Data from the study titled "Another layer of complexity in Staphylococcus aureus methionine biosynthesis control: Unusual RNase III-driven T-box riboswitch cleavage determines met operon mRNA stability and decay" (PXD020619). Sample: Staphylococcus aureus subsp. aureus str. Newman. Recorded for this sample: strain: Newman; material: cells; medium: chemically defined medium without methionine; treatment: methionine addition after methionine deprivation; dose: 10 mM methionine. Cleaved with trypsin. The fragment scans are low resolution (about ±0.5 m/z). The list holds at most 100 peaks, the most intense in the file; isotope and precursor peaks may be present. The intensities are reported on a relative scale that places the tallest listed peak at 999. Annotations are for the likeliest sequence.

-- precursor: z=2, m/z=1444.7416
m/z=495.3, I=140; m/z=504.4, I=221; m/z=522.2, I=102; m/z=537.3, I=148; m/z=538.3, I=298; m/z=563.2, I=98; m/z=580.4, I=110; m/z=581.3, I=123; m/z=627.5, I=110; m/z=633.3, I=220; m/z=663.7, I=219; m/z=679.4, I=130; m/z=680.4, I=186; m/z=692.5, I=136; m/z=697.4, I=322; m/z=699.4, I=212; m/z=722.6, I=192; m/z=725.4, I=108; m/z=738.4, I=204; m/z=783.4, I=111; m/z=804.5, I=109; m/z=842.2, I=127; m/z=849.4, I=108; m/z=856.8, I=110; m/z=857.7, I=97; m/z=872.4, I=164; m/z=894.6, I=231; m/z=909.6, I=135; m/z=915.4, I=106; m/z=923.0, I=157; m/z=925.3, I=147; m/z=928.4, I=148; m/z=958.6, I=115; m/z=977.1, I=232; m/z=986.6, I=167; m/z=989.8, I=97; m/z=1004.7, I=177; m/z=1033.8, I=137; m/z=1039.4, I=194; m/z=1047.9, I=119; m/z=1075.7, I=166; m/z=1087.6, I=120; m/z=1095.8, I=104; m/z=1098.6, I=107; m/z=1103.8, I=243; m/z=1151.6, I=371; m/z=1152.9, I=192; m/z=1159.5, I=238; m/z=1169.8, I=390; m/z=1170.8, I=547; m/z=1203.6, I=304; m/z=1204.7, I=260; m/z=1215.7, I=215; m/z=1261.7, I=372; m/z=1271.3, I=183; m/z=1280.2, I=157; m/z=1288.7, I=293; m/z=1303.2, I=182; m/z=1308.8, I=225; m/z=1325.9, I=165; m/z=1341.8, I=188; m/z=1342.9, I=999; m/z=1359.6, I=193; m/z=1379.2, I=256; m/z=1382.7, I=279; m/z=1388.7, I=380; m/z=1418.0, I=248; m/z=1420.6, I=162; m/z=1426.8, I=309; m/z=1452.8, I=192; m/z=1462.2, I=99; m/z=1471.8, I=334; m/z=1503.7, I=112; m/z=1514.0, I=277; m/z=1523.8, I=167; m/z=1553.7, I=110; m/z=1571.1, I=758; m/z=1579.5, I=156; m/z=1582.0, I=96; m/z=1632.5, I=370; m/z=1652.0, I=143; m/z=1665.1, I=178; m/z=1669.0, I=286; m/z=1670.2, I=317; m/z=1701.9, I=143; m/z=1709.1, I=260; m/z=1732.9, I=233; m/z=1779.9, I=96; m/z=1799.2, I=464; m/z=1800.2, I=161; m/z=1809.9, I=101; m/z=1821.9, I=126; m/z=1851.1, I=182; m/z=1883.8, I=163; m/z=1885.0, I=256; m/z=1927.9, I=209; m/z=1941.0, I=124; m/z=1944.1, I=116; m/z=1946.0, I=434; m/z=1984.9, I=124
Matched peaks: y5+ at 580.4, b6-NH3+ at 627.5, b7-H2O+ at 697.4, y7+ at 722.6, y10+ at 1004.7, y11+ at 1170.8, b24++ at 1261.7, y13+ at 1342.9, y14+ at 1471.8, y15+ at 1571.1, b16-NH3+ at 1701.9, y17+ at 1799.2, y17+ M+1 at 1800.2, b17+ at 1885.0, y18+ at 1946.0
Peptide: SLEEGQAVEFEVVEGDR(+10)GPQAANVVK(+8)L (prob. 0.99)
Theoretical neutral mass: 2887.4682 Da; Mass error: +0.1 ppm; Bonds covered: 10 of 26; Observed mass: 2887.469 Da; Residues the ladder does not order: S1-E9, E11-V12, G15-D16, G18-Q20, N23-V24, V25-L27